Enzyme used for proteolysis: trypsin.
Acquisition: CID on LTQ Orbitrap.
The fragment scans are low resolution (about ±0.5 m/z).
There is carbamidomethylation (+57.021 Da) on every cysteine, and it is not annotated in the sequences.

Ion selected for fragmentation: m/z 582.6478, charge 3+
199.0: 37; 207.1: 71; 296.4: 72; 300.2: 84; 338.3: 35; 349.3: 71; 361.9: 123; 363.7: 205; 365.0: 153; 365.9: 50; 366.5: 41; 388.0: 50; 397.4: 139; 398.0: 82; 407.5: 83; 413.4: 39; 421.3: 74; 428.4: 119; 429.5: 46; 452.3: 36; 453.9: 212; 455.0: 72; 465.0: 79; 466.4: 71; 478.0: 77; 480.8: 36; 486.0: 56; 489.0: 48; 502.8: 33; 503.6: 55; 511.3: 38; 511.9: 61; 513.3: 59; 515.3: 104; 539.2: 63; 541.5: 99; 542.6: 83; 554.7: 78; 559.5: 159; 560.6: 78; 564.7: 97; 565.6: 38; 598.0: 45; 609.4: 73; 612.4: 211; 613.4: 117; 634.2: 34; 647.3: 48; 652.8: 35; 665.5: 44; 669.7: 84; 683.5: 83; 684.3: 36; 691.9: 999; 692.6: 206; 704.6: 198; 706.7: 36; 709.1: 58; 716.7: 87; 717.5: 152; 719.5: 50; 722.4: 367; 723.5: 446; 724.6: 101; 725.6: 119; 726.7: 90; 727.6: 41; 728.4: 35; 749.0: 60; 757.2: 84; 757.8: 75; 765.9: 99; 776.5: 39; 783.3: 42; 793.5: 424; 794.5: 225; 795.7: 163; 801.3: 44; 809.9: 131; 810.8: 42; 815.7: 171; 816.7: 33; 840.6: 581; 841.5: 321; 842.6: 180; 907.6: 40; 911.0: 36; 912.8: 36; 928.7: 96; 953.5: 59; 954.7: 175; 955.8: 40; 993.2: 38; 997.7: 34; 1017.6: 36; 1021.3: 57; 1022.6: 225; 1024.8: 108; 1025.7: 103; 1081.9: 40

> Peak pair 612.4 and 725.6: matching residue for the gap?
The interval measures 113.2 and matches leucine or isoleucine (L/I), residue mass 113.1.

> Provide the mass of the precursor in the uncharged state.
1744.922 Da, obtained as 3 × (m/z − 1.00728).

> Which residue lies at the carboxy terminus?
Lysine, written K.

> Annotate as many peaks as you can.
361.9 y7++
363.7 b7++
397.4 y8++
428.4 b4
429.5 b4 iso1
453.9 y9++
541.5 b11++ or b5
612.4 b6
665.5 y6
722.4 y7
725.6 b7
757.2 b15++
793.5 y8
794.5 y8 iso1
840.6 b8
841.5 b8 iso1
953.5 b9
1024.8 b10

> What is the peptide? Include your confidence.
RAAEIALDLAGGKDMSK [firm, 99%]

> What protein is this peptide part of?
D-xylose-binding periplasmic protein (xylF, A0A8G2IXZ0, Rhizobium leguminosarum), residues 272 to 288.

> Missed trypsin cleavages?
Count: 2. Location: after R1 and K13.

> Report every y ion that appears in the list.
y6, y7, y8 and y9.